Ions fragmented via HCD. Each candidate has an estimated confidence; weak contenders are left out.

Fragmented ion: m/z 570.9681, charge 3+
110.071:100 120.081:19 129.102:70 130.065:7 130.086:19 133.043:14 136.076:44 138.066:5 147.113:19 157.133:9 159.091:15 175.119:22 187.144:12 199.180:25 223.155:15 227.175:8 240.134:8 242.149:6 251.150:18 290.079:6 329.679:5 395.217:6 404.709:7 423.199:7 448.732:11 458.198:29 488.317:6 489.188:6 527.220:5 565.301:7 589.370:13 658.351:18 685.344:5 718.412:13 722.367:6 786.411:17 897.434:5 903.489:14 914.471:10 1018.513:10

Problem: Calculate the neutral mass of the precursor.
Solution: With 1.00728 as the proton mass, (m/z − 1.00728) × 3 = 1709.882 Da.

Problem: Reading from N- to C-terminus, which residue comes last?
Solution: R = arginine.

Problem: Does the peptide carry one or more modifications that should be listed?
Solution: The answer is no.

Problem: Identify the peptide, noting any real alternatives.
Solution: HLQKWDGQETTLVR (99%)

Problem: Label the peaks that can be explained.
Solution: 175.119 -> y1, 488.317 -> y4, 589.370 -> y5, 718.412 -> y6, 903.489 -> y8, 1018.513 -> y9, 251.150 -> b2, 404.709 -> b6^2+, 722.367 -> y12-NH3^2+, 223.155 -> a2, 110.071 -> Imm-H, 159.091 -> Imm-W

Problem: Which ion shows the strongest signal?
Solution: Ion: Imm-H. m/z: 110.071. Corresponds to the immonium ion of histidine.

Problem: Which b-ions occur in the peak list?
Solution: b2 and b6.

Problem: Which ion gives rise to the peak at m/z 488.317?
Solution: Peak at m/z 488.317, assigned y4: the last 4 residues (TLVR), charge 1+.